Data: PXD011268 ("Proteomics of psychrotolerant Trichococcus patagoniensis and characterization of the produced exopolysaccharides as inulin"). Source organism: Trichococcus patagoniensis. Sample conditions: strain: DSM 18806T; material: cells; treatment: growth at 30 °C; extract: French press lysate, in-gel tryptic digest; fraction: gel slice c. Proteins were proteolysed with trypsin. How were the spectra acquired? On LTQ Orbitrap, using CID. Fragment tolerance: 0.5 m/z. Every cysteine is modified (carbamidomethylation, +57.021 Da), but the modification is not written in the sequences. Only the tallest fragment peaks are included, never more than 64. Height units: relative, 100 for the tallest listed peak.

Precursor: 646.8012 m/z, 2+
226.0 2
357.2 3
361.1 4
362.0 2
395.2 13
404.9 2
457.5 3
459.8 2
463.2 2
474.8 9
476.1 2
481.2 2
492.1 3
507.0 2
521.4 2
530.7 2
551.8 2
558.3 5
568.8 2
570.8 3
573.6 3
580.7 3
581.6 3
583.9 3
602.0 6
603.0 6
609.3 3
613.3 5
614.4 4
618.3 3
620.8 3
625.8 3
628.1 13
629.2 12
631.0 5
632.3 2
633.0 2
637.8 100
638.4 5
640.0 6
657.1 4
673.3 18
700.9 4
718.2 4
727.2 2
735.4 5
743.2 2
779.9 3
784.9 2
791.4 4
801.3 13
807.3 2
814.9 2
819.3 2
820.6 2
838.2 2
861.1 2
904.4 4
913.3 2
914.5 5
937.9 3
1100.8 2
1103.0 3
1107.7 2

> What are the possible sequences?
QSYLQDYGYR - 0.99

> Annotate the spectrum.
{"b3-H2O": 361.1, "y3": 395.2, "y4": 558.3, "p-H2O^2+": 637.8, "y5": 673.3, "b6": 735.4, "y6": 801.3, "y7": 914.5}

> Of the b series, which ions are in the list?
b6.